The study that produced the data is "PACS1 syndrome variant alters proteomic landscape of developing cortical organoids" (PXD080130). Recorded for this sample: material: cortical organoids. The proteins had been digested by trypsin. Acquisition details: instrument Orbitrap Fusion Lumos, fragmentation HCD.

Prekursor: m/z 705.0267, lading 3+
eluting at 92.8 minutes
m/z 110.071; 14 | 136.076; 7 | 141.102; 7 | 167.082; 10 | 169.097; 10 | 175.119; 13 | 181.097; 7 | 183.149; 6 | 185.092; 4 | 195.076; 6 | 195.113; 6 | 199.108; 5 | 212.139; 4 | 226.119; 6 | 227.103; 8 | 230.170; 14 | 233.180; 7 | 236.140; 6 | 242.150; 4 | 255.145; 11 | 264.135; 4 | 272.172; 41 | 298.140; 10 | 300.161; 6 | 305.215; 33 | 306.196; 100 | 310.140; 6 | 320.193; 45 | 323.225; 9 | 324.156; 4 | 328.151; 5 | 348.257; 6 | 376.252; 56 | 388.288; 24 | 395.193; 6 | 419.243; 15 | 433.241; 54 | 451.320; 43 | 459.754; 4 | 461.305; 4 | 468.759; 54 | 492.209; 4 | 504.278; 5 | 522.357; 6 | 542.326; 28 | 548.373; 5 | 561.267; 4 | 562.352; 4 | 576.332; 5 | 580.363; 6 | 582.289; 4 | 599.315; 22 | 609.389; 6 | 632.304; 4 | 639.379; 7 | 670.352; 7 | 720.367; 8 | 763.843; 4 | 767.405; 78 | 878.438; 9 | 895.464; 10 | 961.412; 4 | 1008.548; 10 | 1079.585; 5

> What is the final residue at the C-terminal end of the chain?
Residue: arginine (R).

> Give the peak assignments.
767.405  y_7
376.252  b_1
272.172  y_2
305.215  whole tag
542.326  b_3-98
599.315  y_5
175.119  y_1
255.145  y_2-17
895.464  y_8
1008.548  y_9
298.140  PEA internal
878.438  y_8-17
670.352  y_6
639.379  b_4-98
395.193  PPEA internal
348.257  a_1
310.140  PTE-18 internal
300.161  y_5^2+
328.151  PTE internal
1079.585  y_10
582.289  y_5-17
324.156  PPE internal

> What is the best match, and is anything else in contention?
(tmtpro)-APS(ph)PPEAALQPAPTEPR
Est. probability: 99%

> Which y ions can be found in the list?
y1, y2, y5, y6, y7, y8, y9 and y10.